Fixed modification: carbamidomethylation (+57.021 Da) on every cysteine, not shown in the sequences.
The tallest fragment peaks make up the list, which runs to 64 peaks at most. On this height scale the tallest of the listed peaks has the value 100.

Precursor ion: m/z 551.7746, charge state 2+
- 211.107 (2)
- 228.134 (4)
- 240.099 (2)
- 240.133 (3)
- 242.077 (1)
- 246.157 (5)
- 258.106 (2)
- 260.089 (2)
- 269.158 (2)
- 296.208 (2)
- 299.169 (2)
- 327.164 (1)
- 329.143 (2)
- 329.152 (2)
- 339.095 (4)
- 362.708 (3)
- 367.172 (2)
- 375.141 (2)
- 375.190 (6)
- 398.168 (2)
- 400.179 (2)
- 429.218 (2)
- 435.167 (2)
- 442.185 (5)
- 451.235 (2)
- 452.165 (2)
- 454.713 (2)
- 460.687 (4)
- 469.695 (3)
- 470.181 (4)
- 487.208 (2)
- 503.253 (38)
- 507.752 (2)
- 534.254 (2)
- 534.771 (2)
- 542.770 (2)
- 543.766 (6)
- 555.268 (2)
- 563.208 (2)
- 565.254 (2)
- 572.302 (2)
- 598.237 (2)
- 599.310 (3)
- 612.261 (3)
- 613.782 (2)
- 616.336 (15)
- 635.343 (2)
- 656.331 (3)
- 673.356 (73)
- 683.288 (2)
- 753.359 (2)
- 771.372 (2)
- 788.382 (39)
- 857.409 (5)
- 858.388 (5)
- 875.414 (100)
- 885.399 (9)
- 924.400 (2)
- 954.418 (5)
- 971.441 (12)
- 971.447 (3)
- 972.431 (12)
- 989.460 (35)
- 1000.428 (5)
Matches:
1. LNSDGLQEAR (prob. 99%)
Formula: C44H75N15O18
Monoisotopic mass: 1101.5415 Da
Mass error: -6.2 ppm
Bonds covered: 8 of 9
Fragment matches:
211.107,b(2)-NH3
228.134,b(2)
246.157,y(2)
258.106,internal QE
299.169,internal GLQ
329.143,internal QEA
375.190,y(3)
470.181,b(5)-NH3
487.208,b(5)
503.253,y(4)
542.770,p-H2O++
599.310,y(5)-NH3
616.336,y(5)
656.331,y(6)-NH3
673.356,y(6)
788.382,y(7)
858.388,y(8)-NH3
875.414,y(8)
971.447,y(9)-H2O
972.431,y(9)-NH3
989.460,y(9)

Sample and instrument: Sample source (organism): Bos taurus. Recorded for this sample: strain: Holstein (donor dams); material: pooled embryos; setting: developed in vivo; time: 8-12 cell stage. Digestion was done with trypsin. The experiment used timsTOF Pro as its mass spectrometer.